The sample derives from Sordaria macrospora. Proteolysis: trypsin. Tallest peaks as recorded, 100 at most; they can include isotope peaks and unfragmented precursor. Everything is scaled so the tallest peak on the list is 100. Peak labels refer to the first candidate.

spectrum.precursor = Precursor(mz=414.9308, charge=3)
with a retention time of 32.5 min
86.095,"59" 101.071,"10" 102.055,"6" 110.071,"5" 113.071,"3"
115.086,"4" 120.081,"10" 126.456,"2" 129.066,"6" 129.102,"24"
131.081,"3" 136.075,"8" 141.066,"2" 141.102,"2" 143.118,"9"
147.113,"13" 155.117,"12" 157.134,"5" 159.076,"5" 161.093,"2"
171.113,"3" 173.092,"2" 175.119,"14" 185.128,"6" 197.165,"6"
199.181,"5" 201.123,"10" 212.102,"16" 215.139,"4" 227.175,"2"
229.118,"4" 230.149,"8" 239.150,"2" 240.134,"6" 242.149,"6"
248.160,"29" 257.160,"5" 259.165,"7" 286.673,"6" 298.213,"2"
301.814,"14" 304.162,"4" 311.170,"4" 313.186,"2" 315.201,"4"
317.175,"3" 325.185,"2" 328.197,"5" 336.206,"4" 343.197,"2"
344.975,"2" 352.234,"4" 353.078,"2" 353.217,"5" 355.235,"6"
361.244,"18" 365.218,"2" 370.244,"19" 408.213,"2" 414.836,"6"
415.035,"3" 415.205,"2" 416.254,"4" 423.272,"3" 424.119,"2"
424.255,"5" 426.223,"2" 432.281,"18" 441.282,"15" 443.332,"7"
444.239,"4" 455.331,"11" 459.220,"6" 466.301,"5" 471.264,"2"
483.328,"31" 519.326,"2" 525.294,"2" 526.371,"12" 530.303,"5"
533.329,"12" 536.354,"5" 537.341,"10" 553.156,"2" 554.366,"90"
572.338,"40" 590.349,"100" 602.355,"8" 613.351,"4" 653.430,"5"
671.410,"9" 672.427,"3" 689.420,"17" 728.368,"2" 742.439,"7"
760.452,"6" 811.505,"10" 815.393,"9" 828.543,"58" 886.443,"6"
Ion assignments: 86.095 imm(L/I); 101.071 imm(Q); 120.081 b2-H2O++; 129.102 y1-H2O+; 131.081 GT-CO internal; 141.066 GT-H2O internal; 143.118 AV-CO internal; 147.113 y1+; 157.134 IA-CO internal; 159.076 GT internal; 171.113 AV internal; 173.092 TA internal; 185.128 IA internal; 199.181 LI-CO internal; 215.139 LT internal; 227.175 LI internal; 230.149 y2-H2O+; 239.150 b2-H2O+; 240.134 b2-NH3+; 242.149 QL internal; 248.160 y2+; 257.160 b2+; 286.673 y6-H2O++; 298.213 LIA internal; 336.206 y7-H2O++; 343.197 GTAL internal; 352.234 b3-H2O+; 353.217 b3-NH3+; 355.235 QLI internal; 361.244 y3+; 370.244 b3+; 432.281 y4+; 455.331 a4+; 466.301 b4-NH3+; 483.328 b4+; 526.371 a5+; 533.329 y5+; 536.354 b5-H2O+; 537.341 b5-NH3+; 554.366 b5+; 572.338 y6-H2O+; 590.349 y6+; 653.430 b6+; 671.410 y7-H2O+; 689.420 y7+; 742.439 y8-H2O+; 760.452 y8+; 811.505 b8+
Possible sequences:
  KQLIAVGTALTK [99%]
Chemical formula: C56H103N15O16
Mass error: -0.1 ppm
Protein match: Protein CFT1 (SMACR_04980, A0A8S8ZJS0)
Protein positions: 1103-1114
Neutral mass: 1241.771 Da